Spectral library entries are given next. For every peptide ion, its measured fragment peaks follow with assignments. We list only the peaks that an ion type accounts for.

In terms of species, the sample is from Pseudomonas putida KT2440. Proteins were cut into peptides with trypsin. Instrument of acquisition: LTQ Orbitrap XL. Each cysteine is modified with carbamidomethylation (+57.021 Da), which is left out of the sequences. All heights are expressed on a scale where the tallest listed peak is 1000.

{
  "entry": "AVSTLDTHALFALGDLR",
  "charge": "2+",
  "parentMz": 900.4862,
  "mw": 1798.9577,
  "data": [[143.118,79,"a(2)"],[171.113,123,"b(2)"],[175.119,39,"y(1)"],[288.202,1000,"y(2)"],[341.181,148,"b(4)-18"],[460.250,64,"y(4)"],[573.330,33,"y(5)"],[644.370,86,"y(6)"],[791.439,236,"y(7)"],[815.432,242,"y(15)(2+)"],[825.415,67,"b(8)"],[891.482,31,"p-18(2+)"],[896.446,126,"b(9)"],[904.515,214,"y(8)"],[975.557,378,"y(9)"],[1112.627,319,"y(10)"],[1213.678,198,"y(11)"],[1328.691,284,"y(12)"],[1512.766,37,"b(15)"]]
}
Estimated confidence: almost certain